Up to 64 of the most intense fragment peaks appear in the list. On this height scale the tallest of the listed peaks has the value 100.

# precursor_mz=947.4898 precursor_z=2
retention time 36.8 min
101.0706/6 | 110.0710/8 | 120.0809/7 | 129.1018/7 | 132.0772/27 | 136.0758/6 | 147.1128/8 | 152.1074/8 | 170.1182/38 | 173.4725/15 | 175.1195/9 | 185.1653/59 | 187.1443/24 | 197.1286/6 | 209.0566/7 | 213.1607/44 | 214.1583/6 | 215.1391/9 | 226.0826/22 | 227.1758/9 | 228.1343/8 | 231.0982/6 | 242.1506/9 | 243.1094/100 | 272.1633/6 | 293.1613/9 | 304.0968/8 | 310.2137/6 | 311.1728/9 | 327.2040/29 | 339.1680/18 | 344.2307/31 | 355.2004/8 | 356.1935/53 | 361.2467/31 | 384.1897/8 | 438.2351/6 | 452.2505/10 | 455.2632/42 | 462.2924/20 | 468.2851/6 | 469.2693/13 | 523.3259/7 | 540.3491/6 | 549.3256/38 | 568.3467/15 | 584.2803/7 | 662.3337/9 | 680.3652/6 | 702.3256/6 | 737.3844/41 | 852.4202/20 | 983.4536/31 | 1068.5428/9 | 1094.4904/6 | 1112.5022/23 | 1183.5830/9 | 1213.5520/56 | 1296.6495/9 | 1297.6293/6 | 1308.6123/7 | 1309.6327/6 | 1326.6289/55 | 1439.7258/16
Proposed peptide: VINQILTEMDGMSTK(hib)K
Confidence: strong
PTMs: hydroxyisobutyrylation on K15 | Formula: C80H140N20O28S2 | Mass error: +3.3 ppm | Share of listed intensity explained: 70% | Cleavages seen: 14 of 15 | Source protein: Transitional endoplasmic reticulum ATPase (Vcp, Q01853) | Taxon: Mus musculus | Neutral mass: 1892.965 Da
Peak identities: {"101.07": "immonium Q", "129.10": "y1-H2O", "147.11": "y1", "185.17": "a2", "187.14": "internal LT-CO", "197.13": "internal LT-H2O", "213.16": "b2", "215.14": "internal LT", "227.18": "internal IL", "228.13": "internal IN", "231.10": "internal TE", "242.15": "internal QI", "243.11": "internal NQ", "304.10": "internal MDG", "327.20": "b3", "356.19": "internal INQ", "361.25": "y2", "438.24": "b4-NH3", "455.26": "b4", "462.29": "y3", "540.35": "a5", "549.33": "y4", "568.35": "b5", "680.37": "y5", "737.38": "y6", "852.42": "y7", "983.45": "y8", "1094.49": "y9-H2O", "1112.50": "y9", "1213.55": "y10", "1308.61": "y11-H2O", "1326.63": "y11", "1439.73": "y12"}

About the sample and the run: This sample is of Mus musculus origin. Digested with trypsin. Peptides were fragmented with HCD and the spectra were recorded on Q Exactive Plus.